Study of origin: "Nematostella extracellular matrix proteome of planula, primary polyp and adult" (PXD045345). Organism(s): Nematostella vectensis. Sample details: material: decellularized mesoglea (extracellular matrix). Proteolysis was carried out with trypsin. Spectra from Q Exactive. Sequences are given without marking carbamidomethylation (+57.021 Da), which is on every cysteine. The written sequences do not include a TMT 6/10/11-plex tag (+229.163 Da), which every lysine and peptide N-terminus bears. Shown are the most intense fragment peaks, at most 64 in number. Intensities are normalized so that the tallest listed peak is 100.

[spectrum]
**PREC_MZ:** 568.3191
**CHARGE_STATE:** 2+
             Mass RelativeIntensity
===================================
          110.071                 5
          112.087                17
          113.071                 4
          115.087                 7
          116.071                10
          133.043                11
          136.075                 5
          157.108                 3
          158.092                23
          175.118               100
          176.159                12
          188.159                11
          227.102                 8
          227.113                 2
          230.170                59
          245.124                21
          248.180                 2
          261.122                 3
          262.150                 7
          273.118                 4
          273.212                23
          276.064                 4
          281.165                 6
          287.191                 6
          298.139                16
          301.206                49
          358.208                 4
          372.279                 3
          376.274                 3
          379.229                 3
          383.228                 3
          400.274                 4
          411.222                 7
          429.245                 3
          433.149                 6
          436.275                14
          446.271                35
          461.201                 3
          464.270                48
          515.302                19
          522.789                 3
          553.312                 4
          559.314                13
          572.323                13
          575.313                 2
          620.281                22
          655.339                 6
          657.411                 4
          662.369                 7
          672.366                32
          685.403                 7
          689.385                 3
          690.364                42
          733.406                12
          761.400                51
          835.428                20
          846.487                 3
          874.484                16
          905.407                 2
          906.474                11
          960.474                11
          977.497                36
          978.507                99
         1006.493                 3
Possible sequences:
  AYPEALSR (prob. 99%)
Formula: C48[13C]4H83N12[15N]O15; Calculated monoisotopic mass: 1134.6236 Da; Error: +0.0 ppm; Explained intensity: 65%; Bond coverage: 7 of 7; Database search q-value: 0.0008; Source protein: HEPN domain-containing protein (NEMVEDRAFT_v1g199235, A7RMC3); Residues: 1975-1982; Measured neutral mass: 1134.624 Da; Residues whose order the peaks leave open: none
Peak annotations:
mz,ion
112.087,imm. R-NH3
136.075,imm. Y
157.108,y1-H2O+
158.092,y1-NH3+
175.118,y1+
227.102,PE internal
230.170,whole tag
245.124,y2-NH3+
261.122,YP internal
262.150,y2+
273.212,a1+
298.139,PEA internal
301.206,b1+
358.208,y3-NH3+
411.222,PEAL internal
429.245,y4-NH3+
436.275,a2+
446.271,y4+
461.201,YPEA internal
464.270,b2+
559.314,p-H2O++
575.313,y5+
655.339,y6-NH3+
662.369,a4+
672.366,y6+
690.364,b4+
733.406,a5+
761.400,b5+
835.428,y7+
846.487,a6+
874.484,b6+